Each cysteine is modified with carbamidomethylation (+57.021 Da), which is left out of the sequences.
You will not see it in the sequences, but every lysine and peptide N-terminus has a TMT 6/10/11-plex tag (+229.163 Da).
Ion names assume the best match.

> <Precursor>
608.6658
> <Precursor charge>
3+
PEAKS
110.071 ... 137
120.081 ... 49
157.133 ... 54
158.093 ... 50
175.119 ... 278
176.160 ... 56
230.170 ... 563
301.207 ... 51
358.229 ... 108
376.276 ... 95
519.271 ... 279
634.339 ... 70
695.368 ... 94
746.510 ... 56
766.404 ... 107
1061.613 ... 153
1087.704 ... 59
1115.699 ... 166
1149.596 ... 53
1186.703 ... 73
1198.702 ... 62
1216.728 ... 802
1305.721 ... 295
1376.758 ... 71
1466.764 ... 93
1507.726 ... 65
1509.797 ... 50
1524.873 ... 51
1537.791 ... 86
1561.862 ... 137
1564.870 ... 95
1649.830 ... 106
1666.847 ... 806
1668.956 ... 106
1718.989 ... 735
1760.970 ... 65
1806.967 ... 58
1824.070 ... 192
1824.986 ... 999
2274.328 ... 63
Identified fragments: 120.081 imm. F | 158.093 y1-NH3 | 175.119 y1 | 230.170 intact tag | 358.229 b1 | 519.271 y4 | 634.339 b3 | 1305.721 b7 | 1376.758 b8 | 1466.764 y10
Plausible peptides:
1) QFEQAKDACLR: 99%
PTMs: only the fixed ones; Elemental formula: C73[13C]8H132N20[15N]2O23S; Theoretical neutral mass: 1822.9765 Da; Error: -0.5 ppm; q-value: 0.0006; Protein: Gamma-soluble NSF attachment protein (NAPG, Q99747)

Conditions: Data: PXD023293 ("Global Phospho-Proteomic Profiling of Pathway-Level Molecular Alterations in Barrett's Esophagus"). Taxon: Homo sapiens. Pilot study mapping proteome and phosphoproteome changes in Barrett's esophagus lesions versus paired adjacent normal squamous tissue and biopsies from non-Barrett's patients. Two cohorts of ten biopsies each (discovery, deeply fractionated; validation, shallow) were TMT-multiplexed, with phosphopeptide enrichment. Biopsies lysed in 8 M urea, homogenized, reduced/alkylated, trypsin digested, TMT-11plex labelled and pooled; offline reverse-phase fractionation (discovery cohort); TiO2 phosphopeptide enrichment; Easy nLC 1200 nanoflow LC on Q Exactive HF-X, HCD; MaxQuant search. Sample details: material: esophageal biopsy; multiplexed: Barrett's esophagus, paired adjacent normal and non-Barrett's control biopsies. Peptides were produced with trypsin as the protease. Note that the instrument was Q Exactive HF-X. These are deconvoluted peaks, so an ion of higher charge, the precursor included, can appear at its 1+ m/z.